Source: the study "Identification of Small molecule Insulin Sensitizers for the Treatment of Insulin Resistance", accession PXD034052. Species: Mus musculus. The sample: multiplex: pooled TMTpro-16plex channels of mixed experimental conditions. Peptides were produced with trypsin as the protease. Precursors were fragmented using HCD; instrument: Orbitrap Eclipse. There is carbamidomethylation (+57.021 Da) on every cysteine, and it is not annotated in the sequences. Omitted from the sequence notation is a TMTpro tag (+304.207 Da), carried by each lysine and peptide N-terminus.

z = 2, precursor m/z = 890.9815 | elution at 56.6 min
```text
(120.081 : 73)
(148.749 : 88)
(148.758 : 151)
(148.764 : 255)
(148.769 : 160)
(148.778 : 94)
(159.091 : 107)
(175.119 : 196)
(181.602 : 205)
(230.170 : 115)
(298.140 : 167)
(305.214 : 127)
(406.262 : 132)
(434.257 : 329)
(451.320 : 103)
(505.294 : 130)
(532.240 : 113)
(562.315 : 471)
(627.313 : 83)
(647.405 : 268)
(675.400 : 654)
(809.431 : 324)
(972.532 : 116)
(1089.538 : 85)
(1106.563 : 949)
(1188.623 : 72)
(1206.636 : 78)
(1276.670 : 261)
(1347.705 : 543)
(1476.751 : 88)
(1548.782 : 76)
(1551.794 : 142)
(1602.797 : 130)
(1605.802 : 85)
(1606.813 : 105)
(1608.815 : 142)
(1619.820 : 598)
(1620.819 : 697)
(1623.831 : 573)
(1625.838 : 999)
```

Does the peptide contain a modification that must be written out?
No, none to report.

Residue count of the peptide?
The peptide is 13 residues long.

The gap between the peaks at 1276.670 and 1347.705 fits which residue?
The spacing comes out at 71.035. That corresponds to alanine (A), residue mass 71.037.

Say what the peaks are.
mz,ion
175.119,y_1
809.431,y_6
1106.563,y_9
1276.670,y_11
1347.705,y_12
434.257,b_1
505.294,b_2
562.315,b_3
675.400,b_4
972.532,b_7
1206.636,b_9
1089.538,y_9-NH3
1188.623,b_9-H2O
406.262,a_1
647.405,a_4
298.140,PAE internal
532.240,PAEFS internal
120.081,imm F
159.091,imm W
305.214,cleaved tag

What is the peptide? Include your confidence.
EAGIPAEFSIWTR, 99%